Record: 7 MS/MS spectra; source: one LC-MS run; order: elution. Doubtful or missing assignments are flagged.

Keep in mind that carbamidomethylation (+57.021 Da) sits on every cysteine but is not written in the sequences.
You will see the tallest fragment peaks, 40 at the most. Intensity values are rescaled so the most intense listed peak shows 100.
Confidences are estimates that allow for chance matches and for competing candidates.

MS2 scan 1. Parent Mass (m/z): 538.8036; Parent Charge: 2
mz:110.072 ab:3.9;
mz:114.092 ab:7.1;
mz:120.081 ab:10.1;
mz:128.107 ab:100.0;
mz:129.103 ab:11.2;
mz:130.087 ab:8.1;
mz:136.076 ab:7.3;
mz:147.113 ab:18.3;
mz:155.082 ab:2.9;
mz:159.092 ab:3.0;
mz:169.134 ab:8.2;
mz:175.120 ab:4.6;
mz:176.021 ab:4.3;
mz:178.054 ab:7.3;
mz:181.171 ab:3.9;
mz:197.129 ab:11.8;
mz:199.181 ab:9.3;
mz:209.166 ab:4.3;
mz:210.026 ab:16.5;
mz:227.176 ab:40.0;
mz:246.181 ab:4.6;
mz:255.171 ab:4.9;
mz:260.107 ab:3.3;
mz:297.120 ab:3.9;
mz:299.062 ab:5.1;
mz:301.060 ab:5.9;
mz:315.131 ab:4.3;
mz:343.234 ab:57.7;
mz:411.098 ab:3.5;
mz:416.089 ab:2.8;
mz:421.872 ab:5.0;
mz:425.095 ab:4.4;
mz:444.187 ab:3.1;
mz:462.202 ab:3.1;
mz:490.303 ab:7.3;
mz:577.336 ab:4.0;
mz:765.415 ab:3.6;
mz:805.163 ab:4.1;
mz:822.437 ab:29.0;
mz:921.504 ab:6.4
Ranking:
1. [Acetyl]-IVGSTSFPVK: 99%
Elemental formula: C50H81N11O15
Monoisotopic mass: 1075.5914 Da
Precursor mass error: +1.2 ppm
From protein: Zona pellucida-binding protein 1 (ZPBP, Q9BS86)
Peak assignments:
mz:110.072 ab:3.9 <?>;
mz:114.092 ab:7.1 <?>;
mz:120.081 ab:10.1 <imm(F)>;
mz:128.107 ab:100.0 <a1>;
mz:129.103 ab:11.2 <y1-H2O>;
mz:130.087 ab:8.1 <y1-NH3>;
mz:136.076 ab:7.3 <?>;
mz:147.113 ab:18.3 <y1>;
mz:155.082 ab:2.9 <?>;
mz:159.092 ab:3.0 <?>;
mz:169.134 ab:8.2 <internal PV-CO>;
mz:175.120 ab:4.6 <?>;
mz:176.021 ab:4.3 <?>;
mz:178.054 ab:7.3 <?>;
mz:181.171 ab:3.9 <?>;
mz:197.129 ab:11.8 <internal PV>;
mz:199.181 ab:9.3 <?>;
mz:209.166 ab:4.3 <?>;
mz:210.026 ab:16.5 <?>;
mz:227.176 ab:40.0 <a2>;
mz:246.181 ab:4.6 <y2>;
mz:255.171 ab:4.9 <b2>;
mz:260.107 ab:3.3 <?>;
mz:297.120 ab:3.9 <?>;
mz:299.062 ab:5.1 <?>;
mz:301.060 ab:5.9 <?>;
mz:315.131 ab:4.3 <?>;
mz:343.234 ab:57.7 <y3>;
mz:411.098 ab:3.5 <?>;
mz:416.089 ab:2.8 <?>;
mz:421.872 ab:5.0 <?>;
mz:425.095 ab:4.4 <?>;
mz:444.187 ab:3.1 <?>;
mz:462.202 ab:3.1 <?>;
mz:490.303 ab:7.3 <y4>;
mz:577.336 ab:4.0 <y5>;
mz:765.415 ab:3.6 <y7>;
mz:805.163 ab:4.1 <?>;
mz:822.437 ab:29.0 <y8>;
mz:921.504 ab:6.4 <y9>

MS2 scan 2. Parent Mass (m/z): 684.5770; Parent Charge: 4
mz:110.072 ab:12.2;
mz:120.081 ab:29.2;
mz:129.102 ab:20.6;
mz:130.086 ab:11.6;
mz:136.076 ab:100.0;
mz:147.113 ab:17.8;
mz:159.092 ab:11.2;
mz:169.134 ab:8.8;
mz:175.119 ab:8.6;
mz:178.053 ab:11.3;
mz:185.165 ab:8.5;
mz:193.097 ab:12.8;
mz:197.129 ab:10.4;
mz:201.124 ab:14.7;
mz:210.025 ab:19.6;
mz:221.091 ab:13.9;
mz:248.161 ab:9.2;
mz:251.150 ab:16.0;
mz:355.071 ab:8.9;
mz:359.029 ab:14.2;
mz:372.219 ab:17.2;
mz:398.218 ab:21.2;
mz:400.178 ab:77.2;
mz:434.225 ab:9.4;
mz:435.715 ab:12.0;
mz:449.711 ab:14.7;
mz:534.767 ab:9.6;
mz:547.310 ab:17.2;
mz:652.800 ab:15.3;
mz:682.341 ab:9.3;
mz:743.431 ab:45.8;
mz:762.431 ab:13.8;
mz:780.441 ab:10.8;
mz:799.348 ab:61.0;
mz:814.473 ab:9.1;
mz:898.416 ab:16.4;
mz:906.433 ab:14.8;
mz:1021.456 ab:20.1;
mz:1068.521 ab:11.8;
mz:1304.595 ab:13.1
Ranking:
1. DRHFAGDVLGYVTPWN[Deamidated]SHGYDVTK: 90%
Elemental formula: C124H175N33O38
Monoisotopic mass: 2734.2776 Da
Precursor mass error: +0.5 ppm
From protein: Chitinase domain-containing protein 1 (CHID1, Q9BWS9)
Peak assignments:
mz:110.072 ab:12.2 <imm(H)>;
mz:120.081 ab:29.2 <imm(F)>;
mz:129.102 ab:20.6 <y1-H2O>;
mz:130.086 ab:11.6 <y1-NH3>;
mz:136.076 ab:100.0 <imm(Y)>;
mz:147.113 ab:17.8 <y1>;
mz:159.092 ab:11.2 <imm(W)>;
mz:169.134 ab:8.8 <?>;
mz:175.119 ab:8.6 <?>;
mz:178.053 ab:11.3 <?>;
mz:185.165 ab:8.5 <?>;
mz:193.097 ab:12.8 <internal GY-CO>;
mz:197.129 ab:10.4 <?>;
mz:201.124 ab:14.7 <internal VT>;
mz:210.025 ab:19.6 <?>;
mz:221.091 ab:13.9 <internal GY>;
mz:248.161 ab:9.2 <y2>;
mz:251.150 ab:16.0 <?>;
mz:355.071 ab:8.9 <?>;
mz:359.029 ab:14.2 <?>;
mz:372.219 ab:17.2 <?>;
mz:398.218 ab:21.2 <?>;
mz:400.178 ab:77.2 <b7++>;
mz:434.225 ab:9.4 <?>;
mz:435.715 ab:12.0 <?>;
mz:449.711 ab:14.7 <b8++>;
mz:534.767 ab:9.6 <b10++>;
mz:547.310 ab:17.2 <?>;
mz:652.800 ab:15.3 <y11++>;
mz:682.341 ab:9.3 <y6>;
mz:743.431 ab:45.8 <?>;
mz:762.431 ab:13.8 <?>;
mz:780.441 ab:10.8 <?>;
mz:799.348 ab:61.0 <b7>;
mz:814.473 ab:9.1 <?>;
mz:898.416 ab:16.4 <b8>;
mz:906.433 ab:14.8 <y8>;
mz:1021.456 ab:20.1 <y9>;
mz:1068.521 ab:11.8 <b10>;
mz:1304.595 ab:13.1 <y11>

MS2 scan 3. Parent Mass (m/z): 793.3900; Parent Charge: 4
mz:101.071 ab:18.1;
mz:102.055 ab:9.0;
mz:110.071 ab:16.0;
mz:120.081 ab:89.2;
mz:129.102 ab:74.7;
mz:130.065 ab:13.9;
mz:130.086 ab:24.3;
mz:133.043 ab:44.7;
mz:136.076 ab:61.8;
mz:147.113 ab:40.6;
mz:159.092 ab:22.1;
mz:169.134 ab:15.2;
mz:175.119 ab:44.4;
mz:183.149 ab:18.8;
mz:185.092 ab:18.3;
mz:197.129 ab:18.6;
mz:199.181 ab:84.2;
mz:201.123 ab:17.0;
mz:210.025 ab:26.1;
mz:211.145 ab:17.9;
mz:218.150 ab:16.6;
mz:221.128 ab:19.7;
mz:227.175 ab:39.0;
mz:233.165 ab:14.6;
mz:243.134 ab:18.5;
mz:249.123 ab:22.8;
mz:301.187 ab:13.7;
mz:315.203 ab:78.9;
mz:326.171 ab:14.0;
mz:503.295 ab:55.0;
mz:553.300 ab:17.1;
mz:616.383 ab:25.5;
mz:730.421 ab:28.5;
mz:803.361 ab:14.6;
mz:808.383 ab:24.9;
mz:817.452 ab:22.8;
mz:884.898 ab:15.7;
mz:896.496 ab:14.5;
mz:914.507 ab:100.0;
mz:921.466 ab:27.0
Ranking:
1. SKDYEFMWNPHLGYILTCPSNLGTGLR isolated at M+1: 90%
Elemental formula: C143H213N37O41S2
Monoisotopic mass: 3168.5161 Da
From protein: Creatine kinase B-type (CKB, P12277)
Peak assignments:
mz:101.071 ab:18.1 <?>;
mz:102.055 ab:9.0 <imm(E)>;
mz:110.071 ab:16.0 <imm(H)>;
mz:120.081 ab:89.2 <imm(F)>;
mz:129.102 ab:74.7 <?>;
mz:130.065 ab:13.9 <?>;
mz:130.086 ab:24.3 <?>;
mz:133.043 ab:44.7 <imm(C(cam))>;
mz:136.076 ab:61.8 <imm(Y)>;
mz:147.113 ab:40.6 <?>;
mz:159.092 ab:22.1 <imm(W)>;
mz:169.134 ab:15.2 <?>;
mz:175.119 ab:44.4 <y1>;
mz:183.149 ab:18.8 <?>;
mz:185.092 ab:18.3 <internal PS>;
mz:197.129 ab:18.6 <?>;
mz:199.181 ab:84.2 <internal IL-CO>;
mz:201.123 ab:17.0 <?>;
mz:210.025 ab:26.1 <?>;
mz:211.145 ab:17.9 <?>;
mz:218.150 ab:16.6 <?>;
mz:221.128 ab:19.7 <?>;
mz:227.175 ab:39.0 <internal IL>;
mz:233.165 ab:14.6 <?>;
mz:243.134 ab:18.5 <?>;
mz:249.123 ab:22.8 <?>;
mz:301.187 ab:13.7 <?>;
mz:315.203 ab:78.9 <?>;
mz:326.171 ab:14.0 <?>;
mz:503.295 ab:55.0 <y5>;
mz:553.300 ab:17.1 <?>;
mz:616.383 ab:25.5 <y6>;
mz:730.421 ab:28.5 <y7>;
mz:803.361 ab:14.6 <b13++>;
mz:808.383 ab:24.9 <?>;
mz:817.452 ab:22.8 <y8>;
mz:884.898 ab:15.7 <b14++>;
mz:896.496 ab:14.5 <y9-H2O>;
mz:914.507 ab:100.0 <y9>;
mz:921.466 ab:27.0 <?>

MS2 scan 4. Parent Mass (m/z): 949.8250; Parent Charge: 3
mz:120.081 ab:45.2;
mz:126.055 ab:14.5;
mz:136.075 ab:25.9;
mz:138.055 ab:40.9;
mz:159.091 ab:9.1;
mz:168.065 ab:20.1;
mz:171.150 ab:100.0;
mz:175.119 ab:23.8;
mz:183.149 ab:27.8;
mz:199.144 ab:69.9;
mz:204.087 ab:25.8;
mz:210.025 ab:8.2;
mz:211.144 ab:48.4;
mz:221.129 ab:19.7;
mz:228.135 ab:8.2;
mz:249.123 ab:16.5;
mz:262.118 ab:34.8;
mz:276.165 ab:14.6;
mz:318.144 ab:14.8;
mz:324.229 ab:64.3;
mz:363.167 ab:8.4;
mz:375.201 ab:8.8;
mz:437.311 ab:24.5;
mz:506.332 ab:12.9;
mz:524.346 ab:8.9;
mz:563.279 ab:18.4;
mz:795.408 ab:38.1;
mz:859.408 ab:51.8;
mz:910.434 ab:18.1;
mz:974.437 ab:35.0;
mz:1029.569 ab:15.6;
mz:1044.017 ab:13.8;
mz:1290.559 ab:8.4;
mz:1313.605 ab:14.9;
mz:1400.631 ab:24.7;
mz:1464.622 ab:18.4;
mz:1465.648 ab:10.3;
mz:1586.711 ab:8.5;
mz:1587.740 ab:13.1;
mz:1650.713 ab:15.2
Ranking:
1. VVSTFNLPLLLSVSSSTQDGEIM[Oxidation]HTR: 90%
Elemental formula: C123H203N33O42S
Monoisotopic mass: 2846.4484 Da
Precursor mass error: +1.7 ppm
From protein: Arrestin domain-containing protein 5 (ARRDC5, A6NEK1)
Peak assignments:
mz:120.081 ab:45.2 <imm(F)>;
mz:126.055 ab:14.5 <?>;
mz:136.075 ab:25.9 <?>;
mz:138.055 ab:40.9 <?>;
mz:159.091 ab:9.1 <?>;
mz:168.065 ab:20.1 <?>;
mz:171.150 ab:100.0 <a2>;
mz:175.119 ab:23.8 <y1>;
mz:183.149 ab:27.8 <?>;
mz:199.144 ab:69.9 <b2>;
mz:204.087 ab:25.8 <?>;
mz:210.025 ab:8.2 <?>;
mz:211.144 ab:48.4 <?>;
mz:221.129 ab:19.7 <?>;
mz:228.135 ab:8.2 <?>;
mz:249.123 ab:16.5 <?>;
mz:262.118 ab:34.8 <?>;
mz:276.165 ab:14.6 <y2>;
mz:318.144 ab:14.8 <?>;
mz:324.229 ab:64.3 <internal LPL>;
mz:363.167 ab:8.4 <?>;
mz:375.201 ab:8.8 <internal FNL>;
mz:437.311 ab:24.5 <internal LPLL>;
mz:506.332 ab:12.9 <?>;
mz:524.346 ab:8.9 <?>;
mz:563.279 ab:18.4 <?>;
mz:795.408 ab:38.1 <y7-CH4SO>;
mz:859.408 ab:51.8 <y7>;
mz:910.434 ab:18.1 <y8-CH4SO>;
mz:974.437 ab:35.0 <y8>;
mz:1029.569 ab:15.6 <?>;
mz:1044.017 ab:13.8 <y19++>;
mz:1290.559 ab:8.4 <y11>;
mz:1313.605 ab:14.9 <y12-CH4SO>;
mz:1400.631 ab:24.7 <y13-CH4SO>;
mz:1464.622 ab:18.4 <y13>;
mz:1465.648 ab:10.3 <?>;
mz:1586.711 ab:8.5 <?>;
mz:1587.740 ab:13.1 <?>;
mz:1650.713 ab:15.2 <y15>

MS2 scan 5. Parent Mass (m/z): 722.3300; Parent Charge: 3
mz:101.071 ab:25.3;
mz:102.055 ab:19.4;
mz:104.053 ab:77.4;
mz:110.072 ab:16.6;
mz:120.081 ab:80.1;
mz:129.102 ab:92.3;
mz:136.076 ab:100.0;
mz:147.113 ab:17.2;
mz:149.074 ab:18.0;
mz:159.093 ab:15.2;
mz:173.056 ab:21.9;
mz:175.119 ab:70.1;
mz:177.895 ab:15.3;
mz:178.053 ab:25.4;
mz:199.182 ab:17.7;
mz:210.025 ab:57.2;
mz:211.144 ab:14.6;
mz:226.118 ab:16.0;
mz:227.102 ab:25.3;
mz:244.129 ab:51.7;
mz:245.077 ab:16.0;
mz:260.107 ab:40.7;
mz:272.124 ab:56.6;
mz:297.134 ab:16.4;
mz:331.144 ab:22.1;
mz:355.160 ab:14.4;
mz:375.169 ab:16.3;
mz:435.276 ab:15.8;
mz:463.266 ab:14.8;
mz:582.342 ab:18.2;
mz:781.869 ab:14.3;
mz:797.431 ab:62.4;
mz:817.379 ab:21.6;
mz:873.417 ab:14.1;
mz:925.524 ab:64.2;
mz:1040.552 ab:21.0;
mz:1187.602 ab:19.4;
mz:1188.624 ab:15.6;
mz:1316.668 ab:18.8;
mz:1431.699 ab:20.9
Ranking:
1. DGVMQAMDEFDKSQFLFR isolated at M+1: 50%
2. DGVMQ[Deamidated]AMDEFDKSQFLFR: 40%
Deamidation and a 13C precursor both add about 1 Da.
From protein: Ciliary microtubule inner protein 2A (CIMIP2A, Q6J272)
Peak assignments under the best match:
mz:101.071 ab:25.3 <imm(Q)>;
mz:102.055 ab:19.4 <imm(E)>;
mz:104.053 ab:77.4 <imm(M)>;
mz:110.072 ab:16.6 <?>;
mz:120.081 ab:80.1 <imm(F)>;
mz:129.102 ab:92.3 <?>;
mz:136.076 ab:100.0 <?>;
mz:147.113 ab:17.2 <?>;
mz:149.074 ab:18.0 <?>;
mz:159.093 ab:15.2 <?>;
mz:173.056 ab:21.9 <b2>;
mz:175.119 ab:70.1 <y1>;
mz:177.895 ab:15.3 <?>;
mz:178.053 ab:25.4 <?>;
mz:199.182 ab:17.7 <?>;
mz:210.025 ab:57.2 <?>;
mz:211.144 ab:14.6 <?>;
mz:226.118 ab:16.0 <?>;
mz:227.102 ab:25.3 <?>;
mz:244.129 ab:51.7 <a3>;
mz:245.077 ab:16.0 <internal DE>;
mz:260.107 ab:40.7 <internal MQ>;
mz:272.124 ab:56.6 <b3>;
mz:297.134 ab:16.4 <?>;
mz:331.144 ab:22.1 <internal MQA>;
mz:355.160 ab:14.4 <?>;
mz:375.169 ab:16.3 <?>;
mz:435.276 ab:15.8 <y3>;
mz:463.266 ab:14.8 <y7++>;
mz:582.342 ab:18.2 <y4>;
mz:781.869 ab:14.3 <y12++>;
mz:797.431 ab:62.4 <y6>;
mz:817.379 ab:21.6 <y13++>;
mz:873.417 ab:14.1 <?>;
mz:925.524 ab:64.2 <y7>;
mz:1040.552 ab:21.0 <y8>;
mz:1187.602 ab:19.4 <?>;
mz:1188.624 ab:15.6 <?>;
mz:1316.668 ab:18.8 <y10>;
mz:1431.699 ab:20.9 <y11>

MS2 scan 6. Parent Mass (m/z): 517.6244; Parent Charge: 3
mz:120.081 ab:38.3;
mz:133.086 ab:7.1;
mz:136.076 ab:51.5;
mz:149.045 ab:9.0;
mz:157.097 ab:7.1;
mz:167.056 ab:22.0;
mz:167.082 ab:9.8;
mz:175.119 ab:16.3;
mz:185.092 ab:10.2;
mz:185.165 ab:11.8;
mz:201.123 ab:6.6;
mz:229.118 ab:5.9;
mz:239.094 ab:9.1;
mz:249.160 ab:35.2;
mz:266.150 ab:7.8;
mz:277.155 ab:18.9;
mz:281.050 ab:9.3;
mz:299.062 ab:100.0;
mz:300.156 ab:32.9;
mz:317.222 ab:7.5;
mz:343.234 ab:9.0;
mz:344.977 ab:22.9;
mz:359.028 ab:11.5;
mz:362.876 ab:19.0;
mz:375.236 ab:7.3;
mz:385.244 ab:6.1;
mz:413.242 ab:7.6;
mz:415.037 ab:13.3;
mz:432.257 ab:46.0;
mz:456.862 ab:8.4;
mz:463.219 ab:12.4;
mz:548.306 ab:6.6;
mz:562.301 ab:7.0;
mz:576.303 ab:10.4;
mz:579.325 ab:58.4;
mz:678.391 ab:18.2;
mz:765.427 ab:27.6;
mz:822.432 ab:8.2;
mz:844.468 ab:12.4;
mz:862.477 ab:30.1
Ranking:
1. YLADLLPSVFGSLR: 99%
Elemental formula: C73H115N17O20
Monoisotopic mass: 1549.8504 Da
Precursor mass error: +0.6 ppm
From protein: Radial spoke head protein 3 homolog (RSPH3, Q86UC2)
Peak assignments:
mz:120.081 ab:38.3 <imm(F)>;
mz:133.086 ab:7.1 <?>;
mz:136.076 ab:51.5 <imm(Y)>;
mz:149.045 ab:9.0 <?>;
mz:157.097 ab:7.1 <internal PS-CO>;
mz:167.056 ab:22.0 <?>;
mz:167.082 ab:9.8 <internal PS-H2O>;
mz:175.119 ab:16.3 <y1>;
mz:185.092 ab:10.2 <internal PS>;
mz:185.165 ab:11.8 <?>;
mz:201.123 ab:6.6 <internal SL>;
mz:229.118 ab:5.9 <internal DL>;
mz:239.094 ab:9.1 <?>;
mz:249.160 ab:35.2 <a2>;
mz:266.150 ab:7.8 <?>;
mz:277.155 ab:18.9 <b2>;
mz:281.050 ab:9.3 <?>;
mz:299.062 ab:100.0 <?>;
mz:300.156 ab:32.9 <internal LAD>;
mz:317.222 ab:7.5 <?>;
mz:343.234 ab:9.0 <?>;
mz:344.977 ab:22.9 <?>;
mz:359.028 ab:11.5 <?>;
mz:362.876 ab:19.0 <?>;
mz:375.236 ab:7.3 <y3>;
mz:385.244 ab:6.1 <?>;
mz:413.242 ab:7.6 <internal LADL>;
mz:415.037 ab:13.3 <?>;
mz:432.257 ab:46.0 <y4>;
mz:456.862 ab:8.4 <?>;
mz:463.219 ab:12.4 <b4>;
mz:548.306 ab:6.6 <a5>;
mz:562.301 ab:7.0 <y5-NH3>;
mz:576.303 ab:10.4 <b5>;
mz:579.325 ab:58.4 <y5>;
mz:678.391 ab:18.2 <y6>;
mz:765.427 ab:27.6 <y7>;
mz:822.432 ab:8.2 <?>;
mz:844.468 ab:12.4 <y8-H2O>;
mz:862.477 ab:30.1 <y8>

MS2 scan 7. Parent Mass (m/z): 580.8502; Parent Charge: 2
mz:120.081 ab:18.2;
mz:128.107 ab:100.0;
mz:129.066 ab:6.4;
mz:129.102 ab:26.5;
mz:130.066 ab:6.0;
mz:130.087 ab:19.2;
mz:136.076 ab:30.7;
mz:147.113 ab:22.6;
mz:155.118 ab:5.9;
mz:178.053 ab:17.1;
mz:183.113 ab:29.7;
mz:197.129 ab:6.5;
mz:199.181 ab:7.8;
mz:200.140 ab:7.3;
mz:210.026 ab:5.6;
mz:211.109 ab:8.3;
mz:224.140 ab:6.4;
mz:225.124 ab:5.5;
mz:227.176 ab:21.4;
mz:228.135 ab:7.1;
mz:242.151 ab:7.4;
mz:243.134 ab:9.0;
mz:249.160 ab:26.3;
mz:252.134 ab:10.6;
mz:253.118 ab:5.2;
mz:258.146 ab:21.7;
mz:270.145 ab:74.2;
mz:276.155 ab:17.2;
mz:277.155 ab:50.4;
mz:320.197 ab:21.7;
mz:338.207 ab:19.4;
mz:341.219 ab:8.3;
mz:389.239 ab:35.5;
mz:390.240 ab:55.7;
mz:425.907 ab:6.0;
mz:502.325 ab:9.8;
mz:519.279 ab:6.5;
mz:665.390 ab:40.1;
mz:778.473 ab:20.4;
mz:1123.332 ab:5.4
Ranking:
1. [Acetyl]-LNIIYLLEK: 99%
Elemental formula: C56H93N11O15
Monoisotopic mass: 1159.6853 Da
Precursor mass error: +0.5 ppm
From protein: Cilia- and flagella-associated protein 61 (CFAP61, Q8NHU2)
Peak assignments:
mz:120.081 ab:18.2 <?>;
mz:128.107 ab:100.0 <a1>;
mz:129.066 ab:6.4 <?>;
mz:129.102 ab:26.5 <y1-H2O>;
mz:130.066 ab:6.0 <?>;
mz:130.087 ab:19.2 <y1-NH3>;
mz:136.076 ab:30.7 <imm(Y)>;
mz:147.113 ab:22.6 <y1>;
mz:155.118 ab:5.9 <?>;
mz:178.053 ab:17.1 <?>;
mz:183.113 ab:29.7 <?>;
mz:197.129 ab:6.5 <?>;
mz:199.181 ab:7.8 <internal II-CO>;
mz:200.140 ab:7.3 <internal NI-CO>;
mz:210.026 ab:5.6 <?>;
mz:211.109 ab:8.3 <?>;
mz:224.140 ab:6.4 <?>;
mz:225.124 ab:5.5 <internal LE-H2O>;
mz:227.176 ab:21.4 <internal II>;
mz:228.135 ab:7.1 <internal NI>;
mz:242.151 ab:7.4 <a2>;
mz:243.134 ab:9.0 <internal LE>;
mz:249.160 ab:26.3 <internal IY-CO>;
mz:252.134 ab:10.6 <b2-H2O>;
mz:253.118 ab:5.2 <b2-NH3>;
mz:258.146 ab:21.7 <y2-H2O>;
mz:270.145 ab:74.2 <b2>;
mz:276.155 ab:17.2 <y2>;
mz:277.155 ab:50.4 <internal IY>;
mz:320.197 ab:21.7 <?>;
mz:338.207 ab:19.4 <?>;
mz:341.219 ab:8.3 <internal NII>;
mz:389.239 ab:35.5 <y3>;
mz:390.240 ab:55.7 <internal IIY>;
mz:425.907 ab:6.0 <?>;
mz:502.325 ab:9.8 <y4>;
mz:519.279 ab:6.5 <internal YLLE>;
mz:665.390 ab:40.1 <y5>;
mz:778.473 ab:20.4 <y6>;
mz:1123.332 ab:5.4 <?>

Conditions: Organism(s): Homo sapiens. Conditions of this sample: material: ejaculated spermatozoa. The digesting enzyme was trypsin. The fragments were produced by HCD.